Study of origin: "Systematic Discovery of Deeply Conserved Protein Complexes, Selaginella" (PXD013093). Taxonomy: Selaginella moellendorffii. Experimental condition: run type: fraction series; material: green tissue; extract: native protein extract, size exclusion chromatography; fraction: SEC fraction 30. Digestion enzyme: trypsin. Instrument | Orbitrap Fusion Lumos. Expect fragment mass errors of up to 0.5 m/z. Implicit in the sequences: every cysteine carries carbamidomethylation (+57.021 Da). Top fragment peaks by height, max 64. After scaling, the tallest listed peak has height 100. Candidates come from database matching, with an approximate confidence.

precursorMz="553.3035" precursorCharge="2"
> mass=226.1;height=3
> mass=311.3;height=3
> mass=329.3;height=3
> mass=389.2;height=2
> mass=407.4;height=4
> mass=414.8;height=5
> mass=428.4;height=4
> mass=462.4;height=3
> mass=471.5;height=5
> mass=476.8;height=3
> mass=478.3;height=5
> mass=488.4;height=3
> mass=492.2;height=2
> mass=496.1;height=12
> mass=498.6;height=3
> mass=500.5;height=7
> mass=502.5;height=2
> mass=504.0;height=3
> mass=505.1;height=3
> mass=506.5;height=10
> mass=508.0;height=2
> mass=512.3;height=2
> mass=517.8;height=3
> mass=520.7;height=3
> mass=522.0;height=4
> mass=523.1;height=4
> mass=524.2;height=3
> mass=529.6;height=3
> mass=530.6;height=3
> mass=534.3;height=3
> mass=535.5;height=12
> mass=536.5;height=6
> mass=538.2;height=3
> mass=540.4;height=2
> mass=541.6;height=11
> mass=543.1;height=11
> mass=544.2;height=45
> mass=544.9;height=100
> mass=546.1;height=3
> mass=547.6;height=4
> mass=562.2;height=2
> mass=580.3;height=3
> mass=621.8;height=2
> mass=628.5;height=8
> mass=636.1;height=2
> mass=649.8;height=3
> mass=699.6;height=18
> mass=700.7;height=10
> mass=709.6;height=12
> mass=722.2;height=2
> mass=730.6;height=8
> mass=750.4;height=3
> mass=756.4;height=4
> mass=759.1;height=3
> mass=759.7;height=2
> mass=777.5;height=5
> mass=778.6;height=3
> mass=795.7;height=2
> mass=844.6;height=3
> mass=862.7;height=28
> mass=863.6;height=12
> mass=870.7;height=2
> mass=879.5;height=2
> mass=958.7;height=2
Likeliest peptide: DKYASLVGPR, probability 99%
Modifications: none; Theoretical neutral mass: 1104.5928 Da; Precursor mass error: -0.3 ppm; Share of listed intensity explained: 38%; Backbone bonds with an ion: 7 of 9; Observed mass: 1104.592 Da
Marked peaks: y3-H2O 311.3; y3 329.3; b3 407.4; y4 428.4; b4 478.3; y9++ 496.1; y5 541.6; precursor-H2O++ 544.2; y6 628.5; y7 699.6; y7 isotope 700.7; b7 777.5; b7 isotope 778.6; y8-H2O 844.6; y8 862.7; y8 isotope 863.6